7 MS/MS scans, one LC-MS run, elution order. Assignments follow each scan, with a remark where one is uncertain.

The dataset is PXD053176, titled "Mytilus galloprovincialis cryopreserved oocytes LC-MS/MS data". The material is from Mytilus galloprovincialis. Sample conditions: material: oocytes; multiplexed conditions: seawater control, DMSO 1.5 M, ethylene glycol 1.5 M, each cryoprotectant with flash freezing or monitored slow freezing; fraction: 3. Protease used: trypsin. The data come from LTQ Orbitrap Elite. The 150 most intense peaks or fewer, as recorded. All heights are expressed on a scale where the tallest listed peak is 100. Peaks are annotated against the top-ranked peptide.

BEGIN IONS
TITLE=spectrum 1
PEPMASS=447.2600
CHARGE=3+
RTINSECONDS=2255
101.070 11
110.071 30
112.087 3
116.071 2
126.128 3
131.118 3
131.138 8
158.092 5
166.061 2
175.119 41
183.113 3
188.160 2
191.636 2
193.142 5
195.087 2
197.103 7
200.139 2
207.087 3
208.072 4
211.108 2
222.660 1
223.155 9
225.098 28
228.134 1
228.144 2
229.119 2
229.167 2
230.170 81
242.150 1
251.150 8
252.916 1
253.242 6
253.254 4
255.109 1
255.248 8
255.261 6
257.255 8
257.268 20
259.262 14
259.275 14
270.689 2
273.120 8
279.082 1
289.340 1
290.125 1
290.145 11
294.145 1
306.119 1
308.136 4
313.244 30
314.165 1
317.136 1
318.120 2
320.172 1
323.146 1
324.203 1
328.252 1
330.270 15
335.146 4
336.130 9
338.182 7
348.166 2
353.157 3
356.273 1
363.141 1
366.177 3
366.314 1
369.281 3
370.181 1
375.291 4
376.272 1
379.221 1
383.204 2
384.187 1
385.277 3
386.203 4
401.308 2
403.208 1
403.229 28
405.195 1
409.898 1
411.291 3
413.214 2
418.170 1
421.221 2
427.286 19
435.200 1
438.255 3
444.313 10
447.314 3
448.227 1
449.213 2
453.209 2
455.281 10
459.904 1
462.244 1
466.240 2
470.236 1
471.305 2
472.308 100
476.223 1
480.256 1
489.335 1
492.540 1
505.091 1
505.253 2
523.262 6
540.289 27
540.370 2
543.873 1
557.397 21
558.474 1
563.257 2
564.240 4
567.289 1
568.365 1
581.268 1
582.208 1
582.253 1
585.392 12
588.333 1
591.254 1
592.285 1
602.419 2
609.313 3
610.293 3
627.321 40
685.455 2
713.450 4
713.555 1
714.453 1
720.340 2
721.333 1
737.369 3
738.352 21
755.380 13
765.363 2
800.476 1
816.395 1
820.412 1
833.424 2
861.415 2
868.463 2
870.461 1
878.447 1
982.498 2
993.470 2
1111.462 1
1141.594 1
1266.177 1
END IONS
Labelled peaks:
y1 175.119
y2 290.145
y3 403.229
y4 540.289
y5 627.321
y5²⁺ 314.165
y6 755.380
y7 868.463
y8 982.498
b2 472.308
b3 585.392
b4 713.450
b5 800.476
y1-NH3 158.092
y2-NH3 273.120
y3-NH3 386.203
y4-NH3 523.262
y5-H2O 609.313
y5-NH3 610.293
y6-H2O 737.369
y6-NH3 738.352
b2-NH3 455.281
b2-NH3²⁺ 228.144
b3-NH3 568.365
a1 330.270
a2 444.313
a3 557.397
a4 685.455
SH-CO internal 197.103
NL-CO internal 200.139
SH-H2O internal 207.087
HL-CO internal 223.155
SH internal 225.098
NL internal 228.134
LD internal 229.119
LQ internal 242.150
HL internal 251.150
SHL-H2O internal 320.172
QSH-H2O internal 335.146
SHL internal 338.182
QSH internal 353.157
HLD internal 366.177
SHLD internal 453.209
LQSH internal 466.240
Imm-Q 101.070
Imm-H 110.071
Imm-R-NH3 112.087
cleaved tag 230.170
reporter ion 126.128
reporter ion 131.138
b4+i 714.453
Suggested sequence: K(tmt)NLQSHLDR 0.95
Mods: a TMT 6/10/11-plex tag on K1
Precursor error: +0.8 ppm
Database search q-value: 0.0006
Species: Mytilus galloprovincialis
Neutral mass: 1338.758 Da

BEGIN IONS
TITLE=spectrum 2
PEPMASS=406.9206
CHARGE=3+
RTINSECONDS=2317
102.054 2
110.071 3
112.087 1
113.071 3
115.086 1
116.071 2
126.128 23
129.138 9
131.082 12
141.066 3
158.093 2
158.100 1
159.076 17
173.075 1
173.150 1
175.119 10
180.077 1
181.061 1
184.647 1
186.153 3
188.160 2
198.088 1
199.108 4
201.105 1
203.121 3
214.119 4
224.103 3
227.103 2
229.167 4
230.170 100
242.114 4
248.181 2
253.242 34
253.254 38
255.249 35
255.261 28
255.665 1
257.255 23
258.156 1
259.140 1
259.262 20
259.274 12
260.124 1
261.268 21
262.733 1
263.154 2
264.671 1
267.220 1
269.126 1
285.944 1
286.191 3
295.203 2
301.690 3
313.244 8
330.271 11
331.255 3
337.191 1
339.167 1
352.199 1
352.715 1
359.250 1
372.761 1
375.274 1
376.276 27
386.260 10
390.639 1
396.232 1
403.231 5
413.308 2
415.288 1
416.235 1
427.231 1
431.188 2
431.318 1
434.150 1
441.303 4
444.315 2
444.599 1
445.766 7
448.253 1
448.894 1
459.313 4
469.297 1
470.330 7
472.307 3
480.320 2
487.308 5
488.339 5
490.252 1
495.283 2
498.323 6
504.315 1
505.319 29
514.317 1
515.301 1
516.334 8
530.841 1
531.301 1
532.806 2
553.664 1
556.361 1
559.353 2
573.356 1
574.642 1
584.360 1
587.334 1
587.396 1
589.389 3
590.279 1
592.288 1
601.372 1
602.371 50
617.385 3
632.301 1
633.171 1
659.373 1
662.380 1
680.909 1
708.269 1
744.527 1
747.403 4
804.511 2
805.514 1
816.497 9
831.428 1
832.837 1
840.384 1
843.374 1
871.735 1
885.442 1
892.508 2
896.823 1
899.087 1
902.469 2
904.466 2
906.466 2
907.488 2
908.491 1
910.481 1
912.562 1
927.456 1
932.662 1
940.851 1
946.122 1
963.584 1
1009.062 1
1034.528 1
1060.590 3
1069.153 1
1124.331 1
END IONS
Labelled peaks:
y1 376.276
y2 505.319
y3 602.371
y3²⁺ 301.690
y4²⁺ 480.320
y5²⁺ 530.841
y6²⁺ 559.353
b2 159.076
b3 260.124
b4 617.385
y1-NH3 359.250
y2-H2O 487.308
y3-H2O 584.360
b2-H2O 141.066
b3-H2O 242.114
a4 589.389
GTK(tmt)-H2O internal 498.323
GTK(tmt) internal 516.334
Imm-E 102.054
cleaved tag 230.170
reporter ion 126.128
reporter ion 129.138
Suggested sequence: TGTK(tmt)PEK(tmt) 0.99
Mods: a TMT 6/10/11-plex tag on K4 and a TMT 6/10/11-plex tag on K7
Precursor error: +1.2 ppm
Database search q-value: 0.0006
Species: Mytilus galloprovincialis
Neutral mass: 1217.740 Da

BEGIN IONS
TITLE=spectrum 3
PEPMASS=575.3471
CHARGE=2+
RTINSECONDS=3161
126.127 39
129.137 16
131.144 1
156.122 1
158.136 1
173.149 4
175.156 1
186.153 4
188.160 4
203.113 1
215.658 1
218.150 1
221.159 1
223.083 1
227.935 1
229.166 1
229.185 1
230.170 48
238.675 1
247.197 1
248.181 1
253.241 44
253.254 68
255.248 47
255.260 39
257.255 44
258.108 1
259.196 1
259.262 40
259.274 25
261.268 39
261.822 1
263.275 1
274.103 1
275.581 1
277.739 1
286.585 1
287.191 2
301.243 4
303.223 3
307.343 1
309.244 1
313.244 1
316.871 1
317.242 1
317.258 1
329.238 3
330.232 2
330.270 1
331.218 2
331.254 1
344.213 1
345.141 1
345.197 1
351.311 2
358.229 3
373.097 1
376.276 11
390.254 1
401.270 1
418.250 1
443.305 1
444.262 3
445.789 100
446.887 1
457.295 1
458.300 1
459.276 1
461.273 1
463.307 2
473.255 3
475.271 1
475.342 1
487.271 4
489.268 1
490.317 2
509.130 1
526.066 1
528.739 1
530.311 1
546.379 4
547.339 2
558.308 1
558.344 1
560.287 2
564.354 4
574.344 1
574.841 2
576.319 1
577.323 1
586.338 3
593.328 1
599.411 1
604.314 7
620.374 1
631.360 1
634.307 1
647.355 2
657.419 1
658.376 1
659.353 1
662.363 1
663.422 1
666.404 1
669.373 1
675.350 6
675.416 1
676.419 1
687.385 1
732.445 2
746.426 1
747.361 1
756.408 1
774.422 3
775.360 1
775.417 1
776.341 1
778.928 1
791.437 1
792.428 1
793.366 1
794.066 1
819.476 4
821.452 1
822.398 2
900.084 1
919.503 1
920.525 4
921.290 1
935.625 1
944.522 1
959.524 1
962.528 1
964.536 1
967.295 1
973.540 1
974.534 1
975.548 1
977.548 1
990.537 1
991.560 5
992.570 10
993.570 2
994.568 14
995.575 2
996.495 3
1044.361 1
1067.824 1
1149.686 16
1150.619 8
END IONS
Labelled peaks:
y1 376.276
y2 475.342
y3 546.379
y5 732.445
y6 819.476
b1 331.218
b2 418.250
b3 475.271
b4 604.314
b5 675.350
b6 774.422
y4-H2O 657.419
b6-H2O 756.408
a1 303.223
a2 390.254
a4 576.319
a5 647.355
a6 746.426
precursor 1149.686
cleaved tag 230.170
reporter ion 126.127
reporter ion 129.137
reporter ion 131.144
Suggested sequence: (tmt)-TSGEAVK(tmt) 0.65
Neutral mass: 1148.680 Da

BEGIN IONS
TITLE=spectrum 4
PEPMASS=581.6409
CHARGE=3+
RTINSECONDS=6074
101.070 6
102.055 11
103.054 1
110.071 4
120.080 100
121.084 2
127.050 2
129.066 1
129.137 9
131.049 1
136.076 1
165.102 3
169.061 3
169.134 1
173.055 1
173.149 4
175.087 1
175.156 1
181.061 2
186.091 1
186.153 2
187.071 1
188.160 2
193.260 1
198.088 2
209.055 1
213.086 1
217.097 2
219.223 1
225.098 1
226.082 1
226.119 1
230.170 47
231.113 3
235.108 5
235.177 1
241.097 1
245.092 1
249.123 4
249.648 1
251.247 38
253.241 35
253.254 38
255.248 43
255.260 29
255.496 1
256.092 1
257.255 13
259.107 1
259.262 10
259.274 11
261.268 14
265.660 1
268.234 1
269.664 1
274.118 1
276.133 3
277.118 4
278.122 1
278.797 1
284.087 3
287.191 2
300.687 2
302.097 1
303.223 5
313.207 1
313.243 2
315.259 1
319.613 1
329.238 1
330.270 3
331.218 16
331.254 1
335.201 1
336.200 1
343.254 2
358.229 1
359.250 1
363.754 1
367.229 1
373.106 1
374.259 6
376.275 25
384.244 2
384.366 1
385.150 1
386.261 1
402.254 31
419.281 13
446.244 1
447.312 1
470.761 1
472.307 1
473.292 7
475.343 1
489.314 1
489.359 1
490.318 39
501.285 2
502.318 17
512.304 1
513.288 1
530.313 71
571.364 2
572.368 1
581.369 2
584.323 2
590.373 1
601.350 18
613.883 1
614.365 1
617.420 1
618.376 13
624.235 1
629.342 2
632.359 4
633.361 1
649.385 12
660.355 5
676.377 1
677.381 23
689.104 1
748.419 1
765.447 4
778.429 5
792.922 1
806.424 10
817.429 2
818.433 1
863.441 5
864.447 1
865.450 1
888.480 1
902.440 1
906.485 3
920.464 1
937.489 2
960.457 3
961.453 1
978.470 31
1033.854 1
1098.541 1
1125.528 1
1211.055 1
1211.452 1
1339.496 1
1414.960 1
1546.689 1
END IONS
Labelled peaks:
y1 376.275
y2 490.318
y3 618.376
y4 765.447
y6 937.489
b1 331.218
b2 402.254
b3 530.313
b4 677.381
b5 806.424
b6 863.441
b7 978.470
y1-NH3 359.250
y2-H2O 472.307
y2-NH3 473.292
y3-NH3 601.350
y4-NH3 748.419
y6-NH3 920.464
b2-H2O 384.244
b3-H2O 512.304
b3-NH3 513.288
b4-NH3 660.355
b7-H2O 960.457
a1 303.223
a2 374.259
a3 502.318
a4 649.385
a5 778.429
EG-H2O internal 169.061
GD internal 173.055
EG internal 187.071
FE-CO internal 249.123
FE-H2O internal 259.107
QF internal 276.133
FE internal 277.118
EGD-H2O internal 284.087
EGD internal 302.097
Imm-Q 101.070
Imm-E 102.055
Imm-F 120.080
cleaved tag 230.170
reporter ion 129.137
Imm-F+i 121.084
FE internal+i 278.122
b6+i 864.447
b6+2i 865.450
b7-H2O+i 961.453
Suggested sequence: (tmt)-TAQFEGDFQNK(tmt) 0.75
Neutral mass: 1741.901 Da

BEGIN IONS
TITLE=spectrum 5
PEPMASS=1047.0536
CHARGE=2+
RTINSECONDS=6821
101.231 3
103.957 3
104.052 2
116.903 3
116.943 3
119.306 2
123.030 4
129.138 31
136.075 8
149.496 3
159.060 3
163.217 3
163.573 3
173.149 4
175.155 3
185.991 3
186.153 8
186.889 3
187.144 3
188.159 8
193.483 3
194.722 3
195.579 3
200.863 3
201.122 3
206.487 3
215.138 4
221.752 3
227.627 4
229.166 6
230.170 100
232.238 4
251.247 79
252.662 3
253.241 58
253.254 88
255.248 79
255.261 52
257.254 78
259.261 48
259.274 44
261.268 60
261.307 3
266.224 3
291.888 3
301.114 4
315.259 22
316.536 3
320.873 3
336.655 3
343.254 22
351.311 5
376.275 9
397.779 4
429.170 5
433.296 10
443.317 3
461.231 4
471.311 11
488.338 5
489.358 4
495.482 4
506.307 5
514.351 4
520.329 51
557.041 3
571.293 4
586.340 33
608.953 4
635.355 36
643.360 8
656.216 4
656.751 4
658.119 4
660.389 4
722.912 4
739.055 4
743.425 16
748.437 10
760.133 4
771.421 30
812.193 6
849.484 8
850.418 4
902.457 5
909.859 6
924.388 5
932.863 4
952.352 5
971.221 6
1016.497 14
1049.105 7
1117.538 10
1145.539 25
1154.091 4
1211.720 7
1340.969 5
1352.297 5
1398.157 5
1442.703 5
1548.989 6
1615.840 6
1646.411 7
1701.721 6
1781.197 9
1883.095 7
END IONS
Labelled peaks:
y1 376.275
y2 433.296
y3 520.329
y4 635.355
y5 748.437
y6 849.484
b1 343.254
b2 471.311
b3 586.340
b4 643.360
b5 771.421
b6 902.457
b7 1016.497
b8 1145.539
a1 315.259
a2 443.317
a5 743.425
QN(deam)G internal 301.114
QN(deam)GQ internal 429.170
Imm-M 104.052
cleaved tag 230.170
reporter ion 129.138
Suggested sequence: (tmt)-LQN(deam)GQMNEVTLN(deam)SGK(tmt) 0.99
Mods: a TMT 6/10/11-plex tag on the N-terminus, deamidation on N3, deamidation on N12 and a TMT 6/10/11-plex tag on K15
Precursor error: +2.4 ppm
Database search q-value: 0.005
Species: Mytilus galloprovincialis
Neutral mass: 2092.093 Da

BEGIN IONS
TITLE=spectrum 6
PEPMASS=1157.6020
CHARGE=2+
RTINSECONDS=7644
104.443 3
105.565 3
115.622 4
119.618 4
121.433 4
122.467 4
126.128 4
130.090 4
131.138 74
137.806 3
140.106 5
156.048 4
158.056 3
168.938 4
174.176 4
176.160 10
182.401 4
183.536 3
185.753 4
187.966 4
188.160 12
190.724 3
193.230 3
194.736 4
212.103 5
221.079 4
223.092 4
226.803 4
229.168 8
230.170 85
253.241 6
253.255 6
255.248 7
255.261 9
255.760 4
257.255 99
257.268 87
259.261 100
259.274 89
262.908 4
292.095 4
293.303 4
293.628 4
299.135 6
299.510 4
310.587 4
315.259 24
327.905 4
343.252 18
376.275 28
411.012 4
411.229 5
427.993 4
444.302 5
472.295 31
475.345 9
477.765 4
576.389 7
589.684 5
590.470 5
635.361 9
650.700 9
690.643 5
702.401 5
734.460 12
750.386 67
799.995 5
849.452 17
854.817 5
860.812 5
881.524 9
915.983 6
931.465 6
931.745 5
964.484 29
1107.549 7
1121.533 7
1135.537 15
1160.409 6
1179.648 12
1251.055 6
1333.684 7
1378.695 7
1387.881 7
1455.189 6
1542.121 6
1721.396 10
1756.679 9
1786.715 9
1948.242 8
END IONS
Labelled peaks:
y1 376.275
y2 475.345
y3 576.389
y5 734.460
y6 881.524
y9 1179.648
b1 343.252
b2 472.295
b3 635.361
b4 750.386
b5 849.452
b6 964.484
b8 1135.537
y11-NH3 1333.684
a1 315.259
a2 444.302
a8 1107.549
PNS internal 299.135
cleaved tag 230.170
reporter ion 126.128
reporter ion 131.138
Suggested sequence: (tmt)-IEYDVN(deam)GNPNSFGTTVK(tmt) 0.90
Mods: a TMT 6/10/11-plex tag on the N-terminus, deamidation on N6 and a TMT 6/10/11-plex tag on K17
Precursor error: +0.0 ppm
Species: Mytilus galloprovincialis
Neutral mass: 2313.189 Da

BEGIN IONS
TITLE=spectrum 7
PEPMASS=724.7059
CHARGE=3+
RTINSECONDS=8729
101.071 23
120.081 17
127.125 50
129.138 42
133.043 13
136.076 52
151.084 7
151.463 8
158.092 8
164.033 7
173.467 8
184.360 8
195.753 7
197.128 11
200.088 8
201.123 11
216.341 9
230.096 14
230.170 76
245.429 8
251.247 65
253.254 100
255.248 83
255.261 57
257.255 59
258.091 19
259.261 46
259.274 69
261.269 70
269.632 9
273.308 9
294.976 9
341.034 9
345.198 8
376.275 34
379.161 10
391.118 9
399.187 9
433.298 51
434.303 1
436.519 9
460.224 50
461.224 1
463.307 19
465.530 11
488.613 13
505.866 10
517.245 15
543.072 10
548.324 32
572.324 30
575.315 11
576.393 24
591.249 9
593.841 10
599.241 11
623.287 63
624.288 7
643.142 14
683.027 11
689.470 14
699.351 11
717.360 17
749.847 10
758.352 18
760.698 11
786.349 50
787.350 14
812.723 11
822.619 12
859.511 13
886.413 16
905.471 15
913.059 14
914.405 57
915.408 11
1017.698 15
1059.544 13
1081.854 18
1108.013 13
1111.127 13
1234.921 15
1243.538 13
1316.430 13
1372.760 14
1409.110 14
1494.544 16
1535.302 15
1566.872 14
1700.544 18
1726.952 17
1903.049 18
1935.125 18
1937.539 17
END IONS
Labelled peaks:
y1 376.275
y2 433.298
y3 548.324
b1 345.198
b2 460.224
b3 623.287
b4 786.349
b5 914.405
a4 758.352
a5 886.413
Imm-Q 101.071
Imm-C(cam) 133.043
Imm-Y 136.076
cleaved tag 230.170
reporter ion 127.125
reporter ion 129.138
y2+i 434.303
b2+i 461.224
b3+i 624.288
b4+i 787.350
b5+i 915.408
Suggested sequence: (tmt)-DDYYQIQLPC(cam)VN(deam)GK(tmt) 0.90
Mods: a TMT 6/10/11-plex tag on the N-terminus, carbamidomethylation on C10, deamidation on N12 and a TMT 6/10/11-plex tag on K14
Precursor error: -0.7 ppm
Species: Mytilus galloprovincialis
Neutral mass: 2171.096 Da